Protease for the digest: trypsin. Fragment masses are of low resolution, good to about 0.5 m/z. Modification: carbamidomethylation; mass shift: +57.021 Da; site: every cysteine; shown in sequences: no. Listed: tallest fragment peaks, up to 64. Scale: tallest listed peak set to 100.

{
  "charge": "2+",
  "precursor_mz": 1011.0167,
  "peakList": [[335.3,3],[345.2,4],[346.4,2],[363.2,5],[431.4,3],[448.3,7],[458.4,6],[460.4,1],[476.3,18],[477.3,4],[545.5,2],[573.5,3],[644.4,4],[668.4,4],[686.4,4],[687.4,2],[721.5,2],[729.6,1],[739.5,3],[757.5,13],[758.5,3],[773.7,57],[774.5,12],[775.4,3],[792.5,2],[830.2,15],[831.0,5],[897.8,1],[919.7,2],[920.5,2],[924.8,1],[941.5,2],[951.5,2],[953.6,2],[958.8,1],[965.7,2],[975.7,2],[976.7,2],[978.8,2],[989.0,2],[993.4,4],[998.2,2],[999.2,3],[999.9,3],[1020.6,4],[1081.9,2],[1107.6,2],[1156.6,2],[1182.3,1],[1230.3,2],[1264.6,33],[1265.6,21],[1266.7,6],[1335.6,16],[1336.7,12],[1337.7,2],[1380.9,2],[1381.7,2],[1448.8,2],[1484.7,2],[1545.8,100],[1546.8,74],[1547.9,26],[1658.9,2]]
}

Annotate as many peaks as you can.
y14+ = 1545.8 | y14+ 13C = 1546.8 | y14++ = 773.7 | y11+ = 1264.6 | y11+ 13C = 1265.6 | b5+ = 476.3 | y12+ = 1335.6 | y15++ = 830.2 | b8+ = 757.5 | y12+ 13C = 1336.7 | a5+ = 448.3 | b4+ = 363.2 | b5+ 13C = 477.3 | b7+ = 686.4 | b4-H2O+ = 345.2 | b7-H2O+ = 668.4 | b8-H2O+ = 739.5 | a4+ = 335.3 | b8+ 13C = 758.5 | b6+ = 573.5 | b10+ = 953.6 | b7+ 13C = 687.4

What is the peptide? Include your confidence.
SAGFIPIAPVQTESYSPEK
Conf.: 0.99
Could also be: -

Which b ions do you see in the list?
b4, b5, b6, b7, b8 and b10.

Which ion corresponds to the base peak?
mz=1545.8; ion=y14+; description=the last 14 residues (PIAPVQTESYSPEK), charge 1+

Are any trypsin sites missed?
No missed sites.